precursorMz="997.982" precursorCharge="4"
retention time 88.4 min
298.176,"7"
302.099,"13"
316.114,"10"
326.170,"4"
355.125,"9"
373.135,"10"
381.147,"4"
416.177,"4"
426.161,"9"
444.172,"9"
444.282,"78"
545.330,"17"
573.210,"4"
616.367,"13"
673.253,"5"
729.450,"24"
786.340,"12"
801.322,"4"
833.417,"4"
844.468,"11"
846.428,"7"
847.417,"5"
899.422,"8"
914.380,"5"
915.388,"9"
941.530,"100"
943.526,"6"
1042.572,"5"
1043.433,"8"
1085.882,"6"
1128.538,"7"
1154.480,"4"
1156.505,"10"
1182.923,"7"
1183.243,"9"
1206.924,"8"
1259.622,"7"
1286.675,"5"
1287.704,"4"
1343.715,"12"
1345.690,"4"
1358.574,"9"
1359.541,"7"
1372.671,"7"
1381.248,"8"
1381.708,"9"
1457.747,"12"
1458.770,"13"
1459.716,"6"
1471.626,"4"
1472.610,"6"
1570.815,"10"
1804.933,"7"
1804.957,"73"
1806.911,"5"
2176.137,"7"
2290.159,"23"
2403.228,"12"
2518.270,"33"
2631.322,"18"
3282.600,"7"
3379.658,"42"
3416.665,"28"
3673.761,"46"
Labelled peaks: 444.28 (y4), 545.33 (y5), 616.37 (y6), 729.45 (y7), 844.47 (y8), 941.53 (y9), 1042.57 (y10), 1286.68 (y12), 1343.72 (y13), 1457.75 (y14), 1804.96 (y17), 2176.14 (y20), 2290.16 (y21), 2403.23 (y22), 2518.27 (y23), 1259.62 (y23++), 2631.32 (y24), 3416.67 (y30), 3673.76 (y33), 316.11 (b3), 373.14 (b4), 444.17 (b5), 573.21 (b6), 1358.57 (b12), 1471.63 (b13), 355.13 (b4-H2O), 426.16 (b5-H2O), 416.18 (a5), 298.18 (int. PIS), 302.10 (int. DEG), 326.17 (int. PDL), 381.15 (int. DQH)
Shortlist: {"ADEGAEYDQHIEIN[Deamidated]LNELEPHINGPFTPDLATPISK": "long shot", "ADEGAEYDQ[Deamidated]HIEINLNELEPHINGPFTPDLATPISK": "long shot", "ADEGAEYDQHIEINLN[Deamidated]ELEPHINGPFTPDLATPISK": "long shot"}
Neutral mass: 3987.899 Da

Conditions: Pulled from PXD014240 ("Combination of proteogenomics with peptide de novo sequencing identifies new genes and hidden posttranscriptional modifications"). This sample is of Sordaria macrospora origin. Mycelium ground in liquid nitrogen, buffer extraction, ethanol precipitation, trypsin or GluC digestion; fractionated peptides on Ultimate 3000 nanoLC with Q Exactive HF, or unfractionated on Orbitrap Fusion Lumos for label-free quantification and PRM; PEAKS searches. Conditions of this sample: strain: R19027 (wild type); genotype: wild type; genome: PRJNA391581; material: mycelium; time: 7 days; medium: BMM liquid medium; method: trypsin digestion, pH 8. Digested with trypsin.